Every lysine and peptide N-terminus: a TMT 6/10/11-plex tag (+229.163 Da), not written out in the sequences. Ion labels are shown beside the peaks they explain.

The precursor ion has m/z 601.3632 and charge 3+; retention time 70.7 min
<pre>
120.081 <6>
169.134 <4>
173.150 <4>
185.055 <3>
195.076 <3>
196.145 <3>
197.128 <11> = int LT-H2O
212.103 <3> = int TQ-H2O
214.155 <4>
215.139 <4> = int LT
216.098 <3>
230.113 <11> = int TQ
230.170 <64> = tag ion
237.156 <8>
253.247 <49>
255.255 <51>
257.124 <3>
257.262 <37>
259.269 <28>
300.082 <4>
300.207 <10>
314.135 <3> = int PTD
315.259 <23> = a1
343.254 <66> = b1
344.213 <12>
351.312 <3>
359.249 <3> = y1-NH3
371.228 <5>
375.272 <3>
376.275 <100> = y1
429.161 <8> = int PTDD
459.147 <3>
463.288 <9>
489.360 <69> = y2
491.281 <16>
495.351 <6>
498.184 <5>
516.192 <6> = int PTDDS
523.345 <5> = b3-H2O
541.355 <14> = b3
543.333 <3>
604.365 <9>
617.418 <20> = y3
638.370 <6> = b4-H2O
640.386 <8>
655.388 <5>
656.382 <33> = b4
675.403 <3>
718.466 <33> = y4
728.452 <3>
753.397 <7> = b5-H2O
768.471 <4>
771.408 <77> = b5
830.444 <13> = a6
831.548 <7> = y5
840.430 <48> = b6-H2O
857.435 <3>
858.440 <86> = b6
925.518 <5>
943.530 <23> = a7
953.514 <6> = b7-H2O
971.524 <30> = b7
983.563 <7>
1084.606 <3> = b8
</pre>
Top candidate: LPTDDSLLTQIK (confidence 99%)
Modifications: only the fixed ones | Formula: C75[13C]8H142N16[15N]2O25 | Precursor mass error: +4.2 ppm | Matched intensity: 70% | Cleavages seen: 10 of 11 | Observed mass: 1801.068 Da | Order not fixed by the main ion series: P2-T3

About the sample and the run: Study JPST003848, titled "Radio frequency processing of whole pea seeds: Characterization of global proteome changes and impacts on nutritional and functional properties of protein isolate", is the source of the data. Species: Lathyrus oleraceus subsp. oleraceus. The sample: material: seed protein isolate. enzyme=trypsin. Instrument = Q Exactive.